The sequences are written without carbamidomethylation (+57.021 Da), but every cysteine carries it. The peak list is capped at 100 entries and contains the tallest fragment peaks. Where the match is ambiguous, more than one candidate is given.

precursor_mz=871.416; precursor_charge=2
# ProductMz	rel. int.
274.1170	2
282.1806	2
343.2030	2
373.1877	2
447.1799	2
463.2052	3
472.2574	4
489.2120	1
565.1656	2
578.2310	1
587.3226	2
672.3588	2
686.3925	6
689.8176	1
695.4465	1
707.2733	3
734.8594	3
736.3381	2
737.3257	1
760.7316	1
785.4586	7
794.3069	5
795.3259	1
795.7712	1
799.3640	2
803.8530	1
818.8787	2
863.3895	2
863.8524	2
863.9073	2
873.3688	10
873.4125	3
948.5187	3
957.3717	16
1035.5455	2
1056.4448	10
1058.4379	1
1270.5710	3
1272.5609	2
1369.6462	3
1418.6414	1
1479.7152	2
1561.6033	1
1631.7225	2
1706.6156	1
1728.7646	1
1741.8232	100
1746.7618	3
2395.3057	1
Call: LCVVK[+86.0368]VYSEDGACR, 0.90
PTMs: hydroxyisobutyrylation on K5 | Formula: C73H120N20O25S2 | Monoisotopic mass: 1740.8175 Da | Species: Mus musculus | Measured neutral mass: 1740.817 Da | Stretches of unproven order: L1-C2, G11-R14
Annotated peaks: 274.1170 (b2), 373.1877 (b3), 463.2052 (y4), 472.2574 (b4), 578.2310 (y5), 686.3925 (b5), 707.2733 (y6), 734.8594 (y12²⁺), 785.4586 (b6), 794.3069 (y7), 948.5187 (b7), 957.3717 (y8), 1035.5455 (b8), 1056.4448 (y9), 1270.5710 (y10), 1369.6462 (y11), 1741.8232 (p)

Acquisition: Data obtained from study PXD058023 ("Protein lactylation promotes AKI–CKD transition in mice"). Biological source: Mus musculus. The sample: material: kidney. The proteins underwent trypsin digestion. Acquisition instrument: timsTOF Pro. Where isotope peaks gave a fragment's charge, it was converted to its singly charged m/z.